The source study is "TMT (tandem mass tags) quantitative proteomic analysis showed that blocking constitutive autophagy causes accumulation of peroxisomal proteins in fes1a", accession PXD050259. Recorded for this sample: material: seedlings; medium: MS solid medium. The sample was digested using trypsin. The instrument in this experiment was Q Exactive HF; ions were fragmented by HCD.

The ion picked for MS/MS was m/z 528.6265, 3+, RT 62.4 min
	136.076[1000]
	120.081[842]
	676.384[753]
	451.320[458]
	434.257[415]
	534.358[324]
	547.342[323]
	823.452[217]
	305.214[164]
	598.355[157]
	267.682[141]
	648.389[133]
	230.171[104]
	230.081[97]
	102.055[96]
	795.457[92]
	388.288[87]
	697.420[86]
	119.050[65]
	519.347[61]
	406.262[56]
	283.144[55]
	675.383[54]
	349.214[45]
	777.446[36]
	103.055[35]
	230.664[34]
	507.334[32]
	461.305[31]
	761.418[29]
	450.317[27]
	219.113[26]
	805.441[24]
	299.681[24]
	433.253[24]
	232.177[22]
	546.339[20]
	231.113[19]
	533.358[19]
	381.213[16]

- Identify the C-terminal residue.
  The residue is lysine (K).

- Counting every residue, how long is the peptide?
  Peptide length = 7 residues.

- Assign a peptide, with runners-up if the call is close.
    (+304.21)-ELEFYM(+15.99)K(+304.21): 99%

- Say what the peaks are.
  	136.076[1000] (immonium Y)
	120.081[842] (immonium F)
	676.384[753] (b3)
	451.320[458] (y1)
	434.257[415] (b1)
	534.358[324] (y2-CH4SO)
	547.342[323] (b2)
	823.452[217] (b4)
	305.214[164] (cleaved tag)
	598.355[157] (y2)
	267.682[141] (y2-CH4SO^2)
	648.389[133] (a3)
	230.171[104] (?)
	230.081[97] (?)
	102.055[96] (immonium E)
	795.457[92] (a4)
	388.288[87] (?)
	697.420[86] (y3-CH4SO)
	119.050[65] (?)
	519.347[61] (a2)
	406.262[56] (a1)
	283.144[55] (?)
	675.383[54] (?)
	349.214[45] (y3-CH4SO^2)
	777.446[36] (?)
	103.055[35] (?)
	230.664[34] (?)
	507.334[32] (?)
	461.305[31] (?)
	761.418[29] (y3)
	450.317[27] (?)
	219.113[26] (?)
	805.441[24] (b4-H2O)
	299.681[24] (y2^2)
	433.253[24] (?)
	232.177[22] (?)
	546.339[20] (?)
	231.113[19] (?)
	533.358[19] (?)
	381.213[16] (y3^2)

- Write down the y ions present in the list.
  y1, y2 and y3.

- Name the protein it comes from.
  Small ribosomal subunit protein eS8z (RPS8A, Q93VG5), residues 205 to 211; the same sequence is also encoded elsewhere (other genes: 2).

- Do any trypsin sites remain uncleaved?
  No site was missed.